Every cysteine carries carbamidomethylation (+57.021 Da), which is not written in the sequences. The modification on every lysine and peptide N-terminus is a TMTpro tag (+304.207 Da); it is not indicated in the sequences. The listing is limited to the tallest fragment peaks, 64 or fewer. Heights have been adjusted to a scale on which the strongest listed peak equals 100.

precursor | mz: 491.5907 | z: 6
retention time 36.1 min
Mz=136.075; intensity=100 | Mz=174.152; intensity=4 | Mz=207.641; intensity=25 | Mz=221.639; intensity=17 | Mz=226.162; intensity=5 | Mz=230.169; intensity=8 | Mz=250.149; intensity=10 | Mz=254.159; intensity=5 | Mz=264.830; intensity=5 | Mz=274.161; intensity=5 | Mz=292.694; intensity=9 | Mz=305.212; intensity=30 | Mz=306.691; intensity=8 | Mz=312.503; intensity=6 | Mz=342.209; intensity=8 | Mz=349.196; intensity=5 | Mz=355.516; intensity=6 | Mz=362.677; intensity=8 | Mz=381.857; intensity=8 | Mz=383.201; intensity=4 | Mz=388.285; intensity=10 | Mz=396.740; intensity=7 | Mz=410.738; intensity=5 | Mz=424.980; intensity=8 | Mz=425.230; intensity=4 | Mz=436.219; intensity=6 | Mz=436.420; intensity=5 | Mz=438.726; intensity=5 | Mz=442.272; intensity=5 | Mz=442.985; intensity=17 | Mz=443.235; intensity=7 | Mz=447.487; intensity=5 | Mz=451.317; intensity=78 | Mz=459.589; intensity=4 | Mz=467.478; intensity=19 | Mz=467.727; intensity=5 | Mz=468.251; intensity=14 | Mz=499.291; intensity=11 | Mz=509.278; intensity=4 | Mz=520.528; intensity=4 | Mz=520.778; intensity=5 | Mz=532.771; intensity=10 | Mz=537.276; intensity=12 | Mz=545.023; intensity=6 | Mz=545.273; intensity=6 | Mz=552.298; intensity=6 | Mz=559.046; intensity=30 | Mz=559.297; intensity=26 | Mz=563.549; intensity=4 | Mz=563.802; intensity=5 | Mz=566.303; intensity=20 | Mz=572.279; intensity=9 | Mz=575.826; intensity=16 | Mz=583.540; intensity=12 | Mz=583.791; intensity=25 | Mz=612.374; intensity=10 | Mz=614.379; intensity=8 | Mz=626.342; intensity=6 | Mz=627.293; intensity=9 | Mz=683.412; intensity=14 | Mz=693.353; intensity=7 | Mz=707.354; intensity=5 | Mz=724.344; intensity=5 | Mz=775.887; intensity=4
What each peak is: imm Y 136.075, b1++ 221.639, y1++ 226.162, b2++ 250.149, int. PR 254.159, b5+++ 274.161, intact tag 305.212, b3++ 306.691, b6+++ 312.503, b4++ 342.209, b7+++ 355.516, int. PRE 383.201, b5++ 410.738, b1+ 442.272, y1+ 451.317, b6++ 468.251, b2+ 499.291, b7++ 532.771, int. PREPG 537.276, y7++ 575.826, b3+ 612.374, y2+ 614.379, b4+ 683.412
Match: HGLAHDEMKS(ph)PREPGYK
ID confidence: 99%
Alternative assignments: none found
PTMs: phosphorylation on S10 | Molecular formula: C108[13C]21H206N29[15N]6O38PS | Calculated mass: 2943.5248 Da | Precursor mass error: -8.2 ppm | Backbone bonds with an ion: 10 of 16 | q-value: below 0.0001 | Precursor neutral mass: 2943.501 Da

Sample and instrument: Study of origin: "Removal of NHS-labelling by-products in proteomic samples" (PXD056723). Organisms in this study: Homo sapiens and Bos taurus. Recorded for this sample: strain: Expi293; material: cell line tryptic peptides; treatment: pooled quench conditions; extract: phosphopeptide enriched (Zr IMAC); pooled channels: Tris, hydroxylamine, methylamine quench. Digestion of the proteins employed trypsin. Instrument: Orbitrap Ascend (fragmentation by HCD).